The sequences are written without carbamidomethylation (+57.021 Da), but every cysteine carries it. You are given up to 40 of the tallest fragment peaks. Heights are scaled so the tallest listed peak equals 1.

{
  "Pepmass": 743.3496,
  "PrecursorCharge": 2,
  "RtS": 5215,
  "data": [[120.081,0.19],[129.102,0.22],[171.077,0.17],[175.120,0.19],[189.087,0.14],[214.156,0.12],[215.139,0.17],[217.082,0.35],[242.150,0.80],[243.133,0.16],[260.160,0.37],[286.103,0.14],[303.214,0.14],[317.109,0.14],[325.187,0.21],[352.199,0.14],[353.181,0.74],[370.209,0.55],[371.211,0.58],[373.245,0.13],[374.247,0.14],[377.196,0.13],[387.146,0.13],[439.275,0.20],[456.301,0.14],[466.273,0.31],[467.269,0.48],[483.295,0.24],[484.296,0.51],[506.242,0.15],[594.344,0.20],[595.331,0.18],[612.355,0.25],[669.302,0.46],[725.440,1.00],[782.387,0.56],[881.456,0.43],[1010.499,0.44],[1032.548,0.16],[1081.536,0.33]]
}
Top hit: TDSTAEVIYEAMR
Certainty: 0.99
Formula: C62H100N16O24S | Monoisotopic mass: 1484.6817 Da | Precursor mass error: +2.0 ppm | Share of listed intensity explained: 27% | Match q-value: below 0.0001 | Source protein: DCC-interacting protein 13-beta (Appl2, Q8K3G9) | Location: 504-516 | Species: Mus musculus | Neutral mass: 1484.685 Da | Residues whose order the peaks leave open: T1-D2, S3-T4, A11-M12
Assignments:
y1 175.120
y3 377.196
y4 506.242
y5 669.302
y6 782.387
y7 881.456
y8 1010.499
y9 1081.536
b2 217.082
b3-H2O 286.103
a2 189.087

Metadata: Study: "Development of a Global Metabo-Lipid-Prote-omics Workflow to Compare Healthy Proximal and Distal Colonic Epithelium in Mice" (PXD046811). organism=Mus musculus. The sample: genotype: wild type; health: healthy. Proteins were subjected to digestion with trypsin. MS2 spectra: HCD, acquired on Q Exactive HF-X.